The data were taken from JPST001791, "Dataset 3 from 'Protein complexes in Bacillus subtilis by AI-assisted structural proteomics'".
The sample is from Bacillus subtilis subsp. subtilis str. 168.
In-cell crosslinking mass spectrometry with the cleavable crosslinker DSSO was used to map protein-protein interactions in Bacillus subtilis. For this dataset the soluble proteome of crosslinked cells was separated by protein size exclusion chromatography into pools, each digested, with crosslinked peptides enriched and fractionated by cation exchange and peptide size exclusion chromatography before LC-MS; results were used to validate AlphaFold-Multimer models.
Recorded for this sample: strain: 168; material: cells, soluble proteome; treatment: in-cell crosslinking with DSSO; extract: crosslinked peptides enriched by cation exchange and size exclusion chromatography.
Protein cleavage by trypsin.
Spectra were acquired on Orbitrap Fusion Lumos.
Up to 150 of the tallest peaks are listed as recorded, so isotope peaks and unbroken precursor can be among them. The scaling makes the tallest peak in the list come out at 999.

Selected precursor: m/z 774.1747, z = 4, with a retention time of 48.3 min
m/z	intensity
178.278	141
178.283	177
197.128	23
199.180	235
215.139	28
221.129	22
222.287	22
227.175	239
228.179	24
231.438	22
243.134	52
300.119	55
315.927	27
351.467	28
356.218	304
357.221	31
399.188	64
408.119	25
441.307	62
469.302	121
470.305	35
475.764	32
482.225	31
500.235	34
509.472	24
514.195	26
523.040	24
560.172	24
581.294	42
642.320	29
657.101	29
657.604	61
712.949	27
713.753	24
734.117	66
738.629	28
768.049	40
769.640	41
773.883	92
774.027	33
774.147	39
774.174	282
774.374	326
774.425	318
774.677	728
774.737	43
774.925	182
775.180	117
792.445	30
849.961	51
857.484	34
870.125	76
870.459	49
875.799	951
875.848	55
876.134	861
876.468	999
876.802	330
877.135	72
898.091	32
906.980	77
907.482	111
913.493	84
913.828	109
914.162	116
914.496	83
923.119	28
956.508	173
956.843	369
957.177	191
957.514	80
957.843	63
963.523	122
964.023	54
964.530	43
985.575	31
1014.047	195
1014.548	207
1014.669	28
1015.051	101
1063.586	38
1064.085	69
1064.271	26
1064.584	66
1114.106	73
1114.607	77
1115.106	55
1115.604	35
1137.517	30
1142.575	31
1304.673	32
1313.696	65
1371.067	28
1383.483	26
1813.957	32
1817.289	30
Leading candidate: LLEIPSDVTVTLNDNNTVAVKGPKGELTR (probable)
Mods: none | Elemental formula: C134H229N37O46 | Calculated monoisotopic mass: 3092.6717 Da | Intensity explained: 79% | Cleavages seen: 12 of 28 | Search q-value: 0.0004 | From protein: Large ribosomal subunit protein uL6 (rplF, P46898) | Position in protein: 8-36 | Taxon: Bacillus subtilis | Neutral mass: 3092.670 Da | Order not shown by the fragments: P5-V8, N15-V20, G22-R29
Explained peaks:
m/z 857.484: y8
m/z 985.575: y9
m/z 792.445: y15 2+
m/z 849.961: y16 2+
m/z 906.980: y17 2+
m/z 963.523: y18 2+
m/z 1014.047: y19 2+
m/z 1063.586: y20 2+
m/z 1114.106: y21 2+
m/z 875.799: y25 3+
m/z 913.493: y26 3+
m/z 956.508: y27 3+
m/z 227.175: b2
m/z 356.218: b3
m/z 469.302: b4
m/z 1304.673: y25-NH3 2+
m/z 199.180: a2
m/z 441.307: a4
m/z 774.174: parent 4+
m/z 197.128: int. TL-H2O
m/z 215.139: int. TL
m/z 243.134: int. LE
m/z 300.119: int. PSD
m/z 399.188: int. PSDV
m/z 500.235: int. PSDVT
m/z 228.179: b2 M+1
m/z 357.221: b3 M+1
m/z 470.305: b4 M+1
m/z 774.425: parent 4+ M+1
m/z 774.677: parent 4+ M+2
m/z 774.925: parent 4+ M+3
m/z 876.134: y25 3+ M+1
m/z 876.468: y25 3+ M+2
m/z 876.802: y25 3+ M+3
m/z 907.482: y17 2+ M+1
m/z 913.828: y26 3+ M+1
m/z 914.162: y26 3+ M+2
m/z 914.496: y26 3+ M+3
m/z 956.843: y27 3+ M+1
m/z 957.177: y27 3+ M+2
m/z 957.514: y27 3+ M+3
m/z 964.023: y18 2+ M+1
m/z 964.530: y18 2+ M+2
m/z 1014.548: y19 2+ M+1
m/z 1015.051: y19 2+ M+2
m/z 1064.085: y20 2+ M+1
m/z 1064.584: y20 2+ M+2
m/z 1114.607: y21 2+ M+1
m/z 1115.106: y21 2+ M+2
m/z 1115.604: y21 2+ M+3